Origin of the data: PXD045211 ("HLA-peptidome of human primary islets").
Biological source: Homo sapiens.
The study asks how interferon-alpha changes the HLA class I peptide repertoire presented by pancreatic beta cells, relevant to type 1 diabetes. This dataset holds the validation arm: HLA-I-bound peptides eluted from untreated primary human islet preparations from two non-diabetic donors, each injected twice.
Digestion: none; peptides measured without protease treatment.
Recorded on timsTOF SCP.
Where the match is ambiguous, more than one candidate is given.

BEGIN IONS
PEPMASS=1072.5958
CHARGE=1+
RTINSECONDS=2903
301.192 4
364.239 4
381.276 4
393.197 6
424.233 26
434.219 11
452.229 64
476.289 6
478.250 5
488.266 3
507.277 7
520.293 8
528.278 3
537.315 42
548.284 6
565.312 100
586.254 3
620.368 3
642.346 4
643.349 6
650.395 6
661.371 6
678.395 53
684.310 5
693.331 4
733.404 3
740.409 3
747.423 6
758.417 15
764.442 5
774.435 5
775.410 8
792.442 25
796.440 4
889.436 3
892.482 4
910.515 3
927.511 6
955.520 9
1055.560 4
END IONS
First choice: SLNHLLNYV (confidence 99%)
PTMs: none | Chemical formula: C49H77N13O14 | Monoisotopic mass: 1071.5713 Da | Precursor mass error: +16.1 ppm | Share of listed intensity explained: 80% | Taxon: Homo sapiens
Fragment matches:
364.239: int. HLL
424.233: a4
434.219: b4-H2O
452.229: b4
537.315: a5
548.284: b5-NH3
565.312: b5
650.395: a6
661.371: b6-NH3
678.395: b6
758.417: y6
764.442: a7
774.435: b7-H2O
775.410: b7-NH3
792.442: b7
927.511: a8
955.520: b8
1055.560: prec-NH3